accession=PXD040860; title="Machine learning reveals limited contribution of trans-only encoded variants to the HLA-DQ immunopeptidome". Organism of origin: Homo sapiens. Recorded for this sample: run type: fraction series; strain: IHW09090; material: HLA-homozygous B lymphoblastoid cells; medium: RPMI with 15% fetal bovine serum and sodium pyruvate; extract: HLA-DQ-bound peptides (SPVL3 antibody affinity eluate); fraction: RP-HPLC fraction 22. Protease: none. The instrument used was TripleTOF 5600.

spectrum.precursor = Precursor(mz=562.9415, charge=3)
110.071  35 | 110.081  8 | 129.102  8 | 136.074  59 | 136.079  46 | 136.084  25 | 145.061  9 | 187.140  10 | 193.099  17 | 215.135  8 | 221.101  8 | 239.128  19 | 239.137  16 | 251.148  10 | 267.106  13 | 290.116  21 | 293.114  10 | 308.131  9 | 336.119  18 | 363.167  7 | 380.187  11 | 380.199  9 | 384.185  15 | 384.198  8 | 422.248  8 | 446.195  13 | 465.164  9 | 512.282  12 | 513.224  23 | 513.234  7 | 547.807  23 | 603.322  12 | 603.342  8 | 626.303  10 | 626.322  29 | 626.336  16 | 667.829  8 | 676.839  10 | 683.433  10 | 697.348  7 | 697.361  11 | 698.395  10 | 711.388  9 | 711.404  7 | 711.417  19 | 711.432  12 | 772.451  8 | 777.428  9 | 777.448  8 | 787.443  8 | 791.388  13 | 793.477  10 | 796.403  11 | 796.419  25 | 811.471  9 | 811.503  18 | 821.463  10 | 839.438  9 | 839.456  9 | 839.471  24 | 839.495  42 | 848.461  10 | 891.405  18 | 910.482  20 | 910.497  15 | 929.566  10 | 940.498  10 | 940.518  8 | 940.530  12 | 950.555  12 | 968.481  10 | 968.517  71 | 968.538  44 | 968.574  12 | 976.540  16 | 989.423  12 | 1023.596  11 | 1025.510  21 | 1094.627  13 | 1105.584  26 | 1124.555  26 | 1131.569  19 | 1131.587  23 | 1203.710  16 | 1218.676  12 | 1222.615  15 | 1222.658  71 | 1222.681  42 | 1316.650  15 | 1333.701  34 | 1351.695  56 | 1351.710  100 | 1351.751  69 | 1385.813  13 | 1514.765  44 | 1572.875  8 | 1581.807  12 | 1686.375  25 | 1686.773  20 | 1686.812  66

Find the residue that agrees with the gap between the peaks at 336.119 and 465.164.
Between the peaks lies a gap of 129.045, matching glutamate (E), for which the residue mass is 129.043.

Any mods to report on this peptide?
Modifications to report: none.

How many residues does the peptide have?
Residue count: 15.

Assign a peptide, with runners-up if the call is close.
DGYEQAARVAIEHLD
P(correct): 0.99

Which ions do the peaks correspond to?
384.185 -> y3 | 513.234 -> y4 | 626.322 -> y5 | 697.348 -> y6 | 796.419 -> y7 | 512.282 -> y9 2+ | 547.807 -> y10 2+ | 1222.658 -> y11 | 1351.695 -> y12 | 1514.765 -> y13 | 336.119 -> b3 | 465.164 -> b4 | 891.405 -> b8 | 446.195 -> b8 2+ | 603.322 -> y11-NH3 2+ | 1333.701 -> y12-H2O | 667.829 -> y12-NH3 2+ | 145.061 -> a2 | 1686.812 -> precursor | 110.071 -> immonium H | 136.074 -> immonium Y

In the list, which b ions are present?
b3, b4 and b8.

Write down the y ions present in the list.
y3, y4, y5, y6, y7, y9, y10, y11, y12 and y13.

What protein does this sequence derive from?
T-complex protein 1 subunit epsilon (CCT5, P48643), residues 135 to 149.

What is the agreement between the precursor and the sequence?
Against the calculated m/z of 562.9409, the error is +1.0 ppm.